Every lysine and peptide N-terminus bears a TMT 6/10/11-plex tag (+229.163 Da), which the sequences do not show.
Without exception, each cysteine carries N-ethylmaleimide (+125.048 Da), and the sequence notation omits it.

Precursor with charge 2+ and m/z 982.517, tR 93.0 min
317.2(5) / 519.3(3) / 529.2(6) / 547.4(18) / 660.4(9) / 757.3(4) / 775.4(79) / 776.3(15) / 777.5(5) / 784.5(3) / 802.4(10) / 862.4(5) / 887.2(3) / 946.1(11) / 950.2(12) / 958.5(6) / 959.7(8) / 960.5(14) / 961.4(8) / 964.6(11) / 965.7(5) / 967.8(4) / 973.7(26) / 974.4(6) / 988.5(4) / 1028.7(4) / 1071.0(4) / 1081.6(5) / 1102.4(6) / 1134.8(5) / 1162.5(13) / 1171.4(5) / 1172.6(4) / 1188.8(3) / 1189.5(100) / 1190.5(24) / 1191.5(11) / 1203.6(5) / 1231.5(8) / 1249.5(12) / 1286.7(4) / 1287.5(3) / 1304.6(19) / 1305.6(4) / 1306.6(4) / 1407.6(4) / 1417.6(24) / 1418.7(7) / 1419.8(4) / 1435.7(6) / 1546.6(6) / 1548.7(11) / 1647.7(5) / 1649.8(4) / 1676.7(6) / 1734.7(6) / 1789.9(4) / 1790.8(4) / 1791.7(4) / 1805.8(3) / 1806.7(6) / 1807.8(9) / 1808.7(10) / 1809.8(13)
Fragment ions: {"1189.5": "y9", "775.4": "b5", "973.7": "precursor-H2O^2", "1190.5": "y9+i", "1417.6": "y11 or b10-H2O", "1304.6": "y10", "547.4": "b3", "776.3": "b5+i", "1162.5": "b8", "1249.5": "b9", "1548.7": "b11", "802.4": "y6", "660.4": "b4", "1231.5": "b9-H2O", "1676.7": "b12", "1546.6": "y12", "1435.7": "b10", "958.5": "b7-H2O", "1102.4": "y8", "1647.7": "y13", "862.4": "b6", "317.2": "b1", "988.5": "y7", "1407.6": "a10", "1305.6": "y10+i", "757.3": "b5-H2O", "1789.9": "b13", "1790.8": "b13+i", "1286.7": "y10-H2O", "519.3": "a3", "784.5": "y6-H2O"}
Possible sequences: {"STELDSNWSWLQLR": "99%"}
Modified residues: only the fixed ones; Calculated monoisotopic mass: 1963.0002 Da; Explained intensity: 68%; Cleavages seen: 13 of 13; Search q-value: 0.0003; Source protein: ADP-ribosylation factor GTPase-activating protein 2 (Arfgap2, Q99K28); Position in protein: 65-78; Organism: Mus musculus; Observed mass: 1963.019 Da; Residues whose order the peaks leave open: none

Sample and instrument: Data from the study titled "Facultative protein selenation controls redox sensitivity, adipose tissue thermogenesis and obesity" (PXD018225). This one is from Mus musculus. Digestion: trypsin. Acquisition details: instrument LTQ Orbitrap Velos, fragmentation CID. Fragment tolerance: 0.5 m/z.